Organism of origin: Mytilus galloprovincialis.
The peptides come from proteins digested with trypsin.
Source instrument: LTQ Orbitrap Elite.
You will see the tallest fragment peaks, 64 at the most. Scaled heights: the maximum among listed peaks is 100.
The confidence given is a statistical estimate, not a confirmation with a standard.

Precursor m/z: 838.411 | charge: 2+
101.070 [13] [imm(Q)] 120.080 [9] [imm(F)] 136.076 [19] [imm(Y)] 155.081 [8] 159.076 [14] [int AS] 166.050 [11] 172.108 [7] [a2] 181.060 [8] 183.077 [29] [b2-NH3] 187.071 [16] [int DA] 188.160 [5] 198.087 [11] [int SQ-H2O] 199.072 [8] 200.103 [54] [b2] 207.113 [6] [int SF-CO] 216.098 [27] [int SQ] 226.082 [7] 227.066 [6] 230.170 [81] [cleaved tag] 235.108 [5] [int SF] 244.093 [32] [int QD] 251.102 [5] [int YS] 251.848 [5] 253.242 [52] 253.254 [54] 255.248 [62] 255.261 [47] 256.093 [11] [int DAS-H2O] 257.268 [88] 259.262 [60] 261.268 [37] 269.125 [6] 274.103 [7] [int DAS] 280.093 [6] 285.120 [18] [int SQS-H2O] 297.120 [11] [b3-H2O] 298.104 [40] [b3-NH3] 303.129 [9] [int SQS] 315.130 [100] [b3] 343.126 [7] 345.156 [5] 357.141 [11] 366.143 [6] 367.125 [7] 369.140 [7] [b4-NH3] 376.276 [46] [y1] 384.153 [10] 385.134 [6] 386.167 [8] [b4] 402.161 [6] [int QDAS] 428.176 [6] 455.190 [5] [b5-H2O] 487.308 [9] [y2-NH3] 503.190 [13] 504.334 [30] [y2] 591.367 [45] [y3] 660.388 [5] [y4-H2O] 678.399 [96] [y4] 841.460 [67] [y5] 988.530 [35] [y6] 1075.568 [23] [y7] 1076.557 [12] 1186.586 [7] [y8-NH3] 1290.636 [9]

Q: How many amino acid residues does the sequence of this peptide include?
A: It has 13 residues.

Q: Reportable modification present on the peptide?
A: Yes, as follows: a TMT 6/10/11-plex tag on K13.

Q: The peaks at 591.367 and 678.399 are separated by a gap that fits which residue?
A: Gap of 87.032 observed, consistent with residue mass 87.032 for serine (S).

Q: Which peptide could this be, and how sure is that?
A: AQDASQSFYSSQK(+229.16) 0.99

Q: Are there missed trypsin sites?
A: No.

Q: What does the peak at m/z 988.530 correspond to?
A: m/z: 988.530 | Ion: y6 | Description: the last 6 residues (FYSSQK), charge 1+

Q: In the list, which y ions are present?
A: y1, y2, y3, y4, y5, y6 and y7.